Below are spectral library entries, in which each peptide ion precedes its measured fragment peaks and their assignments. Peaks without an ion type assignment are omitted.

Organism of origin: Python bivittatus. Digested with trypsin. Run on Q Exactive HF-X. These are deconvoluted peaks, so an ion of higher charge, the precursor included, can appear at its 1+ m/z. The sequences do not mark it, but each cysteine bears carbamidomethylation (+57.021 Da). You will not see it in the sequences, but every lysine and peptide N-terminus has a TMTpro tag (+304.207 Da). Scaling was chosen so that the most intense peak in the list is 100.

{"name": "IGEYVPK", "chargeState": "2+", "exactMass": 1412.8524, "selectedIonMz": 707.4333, "data": [[136.076, 9, "imm Y"], [305.214, 27, "intact tag"], [390.304, 16, "a1"], [418.299, 29, "b1"], [451.320, 32, "y1"], [475.321, 6, "b2"], [548.373, 100, "y2"], [576.367, 4, "a3"], [604.363, 19, "b3"], [647.441, 9, "y3"], [739.431, 9, "a4"], [767.426, 41, "b4"], [810.506, 3, "y4"], [838.498, 8, "a5"], [866.494, 49, "b5"], [996.569, 9, "y6"], [1413.858, 60, "p"]]}
Estimated probability: 99%

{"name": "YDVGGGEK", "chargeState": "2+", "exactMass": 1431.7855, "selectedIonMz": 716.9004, "data": [[305.214, 23, "intact tag"], [440.283, 6, "a1"], [451.320, 20, "y1"], [468.278, 12, "b1"], [583.305, 37, "b2"], [637.385, 6, "y3"], [682.374, 13, "b3"], [694.408, 6, "y4"], [739.395, 7, "b4"], [751.427, 22, "y5"], [796.414, 5, "b5"], [850.496, 19, "y6"], [965.523, 10, "y7"], [982.478, 9, "b7"], [1432.790, 100, "p"]]}
Estimated probability: 99%

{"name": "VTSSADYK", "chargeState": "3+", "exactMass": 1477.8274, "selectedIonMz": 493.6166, "data": [[136.076, 86, "imm Y"], [141.066, 3, "int SA-H2O"], [159.076, 8, "int SA"], [187.071, 4, "int AD"], [274.103, 5, "int SAD"], [305.214, 19, "intact tag"], [376.288, 12, "a1"], [404.283, 52, "b1"], [451.320, 100, "y1"], [487.320, 7, "b2-H2O"], [505.330, 28, "b2"], [564.368, 3, "a3"], [574.352, 19, "b3-H2O"], [592.363, 19, "b3"], [614.383, 35, "y2"], [651.400, 6, "a4"], [661.384, 35, "b4-H2O"], [679.394, 21, "b4"], [711.400, 6, "y3-H2O"], [722.436, 2, "a5"], [729.410, 15, "y3"], [732.421, 3, "b5-H2O"], [750.431, 5, "b5"], [865.459, 27, "b6"]]}
Estimated probability: 99%

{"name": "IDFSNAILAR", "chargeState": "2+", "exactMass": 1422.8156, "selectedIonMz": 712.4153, "data": [[120.081, 4, "imm F"], [158.093, 5, "y1-NH3"], [175.119, 26, "y1"], [229.130, 4, "y2-NH3"], [305.215, 8, "intact tag"], [342.214, 4, "y3-NH3"], [390.304, 6, "a1"], [418.299, 11, "b1"], [533.326, 13, "b2"], [680.395, 6, "b3"], [744.437, 4, "y7"], [749.417, 5, "b4-H2O"], [767.427, 4, "b4"], [863.459, 4, "b5-H2O"], [881.470, 9, "b5"], [891.506, 46, "y8"], [952.507, 22, "b6"], [1006.533, 13, "y9"], [1065.591, 7, "b7"], [1423.825, 100, "p"]]}
Estimated probability: 99%

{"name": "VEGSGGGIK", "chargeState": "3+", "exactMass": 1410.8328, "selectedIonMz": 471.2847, "data": [[115.051, 2, "int GG"], [145.061, 2, "int GS"], [305.214, 8, "intact tag"], [376.288, 6, "a1"], [404.283, 25, "b1"], [451.320, 100, "y1"], [533.326, 15, "b2"], [564.404, 7, "y2"], [572.336, 2, "b3-H2O"], [590.347, 13, "b3"], [621.425, 4, "y3"], [649.384, 4, "a4"], [659.368, 15, "b4-H2O"], [677.380, 9, "b4"], [678.447, 3, "y4"], [716.389, 12, "b5-H2O"], [734.400, 6, "b5"], [773.411, 4, "b6-H2O"], [791.422, 10, "b6"], [820.449, 5, "a7"], [830.433, 4, "b7-H2O"], [848.443, 38, "b7"]]}
Estimated probability: 99%